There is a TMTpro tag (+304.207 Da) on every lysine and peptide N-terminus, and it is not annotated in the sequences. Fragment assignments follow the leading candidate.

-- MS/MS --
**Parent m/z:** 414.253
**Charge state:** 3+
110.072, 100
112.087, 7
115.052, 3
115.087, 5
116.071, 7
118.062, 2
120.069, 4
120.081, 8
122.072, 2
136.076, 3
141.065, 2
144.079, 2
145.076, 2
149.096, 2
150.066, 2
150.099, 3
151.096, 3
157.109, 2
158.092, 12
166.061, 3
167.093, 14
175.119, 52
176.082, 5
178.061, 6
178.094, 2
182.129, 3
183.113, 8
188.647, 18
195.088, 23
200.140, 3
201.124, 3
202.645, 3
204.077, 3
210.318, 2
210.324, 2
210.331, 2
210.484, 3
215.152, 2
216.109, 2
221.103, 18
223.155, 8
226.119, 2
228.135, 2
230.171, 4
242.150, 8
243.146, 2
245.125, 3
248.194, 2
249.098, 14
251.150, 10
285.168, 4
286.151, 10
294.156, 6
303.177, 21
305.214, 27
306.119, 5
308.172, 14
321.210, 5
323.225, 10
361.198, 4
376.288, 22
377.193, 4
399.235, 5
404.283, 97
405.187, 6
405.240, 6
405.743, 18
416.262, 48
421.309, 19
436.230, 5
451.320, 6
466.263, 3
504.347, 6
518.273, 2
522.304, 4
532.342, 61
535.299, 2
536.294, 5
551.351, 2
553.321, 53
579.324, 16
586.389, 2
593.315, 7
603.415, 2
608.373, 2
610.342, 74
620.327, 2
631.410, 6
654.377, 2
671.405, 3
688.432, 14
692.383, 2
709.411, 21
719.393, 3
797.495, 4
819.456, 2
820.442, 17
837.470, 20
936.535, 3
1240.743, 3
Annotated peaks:
175.12  y1
303.18  y2
416.26  y3
553.32  y4
610.34  y5
709.41  y6
837.47  y7
404.28  b1
532.34  b2
631.41  b3
688.43  b4
157.11  y1-H2O
158.09  y1-NH3
285.17  y2-H2O
286.15  y2-NH3
399.24  y3-NH3
536.29  y4-NH3
593.32  y5-NH3
692.38  y6-NH3
820.44  y7-NH3
671.41  b4-NH3
376.29  a1
504.35  a2
603.42  a3
1240.74  prec
167.09  internal-GH-CO
195.09  internal-GH
200.14  internal-QV-CO
223.16  internal-HL-CO
228.14  internal-QV
242.15  internal-LQ
251.15  internal-HL
294.16  internal-VGH
308.17  internal-GHL
436.23  internal-GHLQ
110.07  imm(H)
112.09  imm(R-NH3)
305.21  cleaved tag
Sequence: VQVGHLQR
Est. probability: 99%
Monoisotopic mass: 1239.7372 Da
Intensity explained: 73%
Bond coverage: 7 of 7
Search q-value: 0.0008
From protein: Xin actin-binding repeat-containing protein 1 (XIRP1, Q702N8)
Protein's organism: Homo sapiens
Neutral mass: 1239.737 Da

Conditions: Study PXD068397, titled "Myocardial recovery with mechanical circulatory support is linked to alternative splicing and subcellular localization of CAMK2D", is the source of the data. The specimen is from Homo sapiens. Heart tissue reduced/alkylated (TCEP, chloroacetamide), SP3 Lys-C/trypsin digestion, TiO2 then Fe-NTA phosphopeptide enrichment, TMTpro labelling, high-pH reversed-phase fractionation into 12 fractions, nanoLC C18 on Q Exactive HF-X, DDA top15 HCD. The protease here was trypsin. Analysis was carried out on Q Exactive HF-X. Note that fragments of known charge are reported as if singly charged.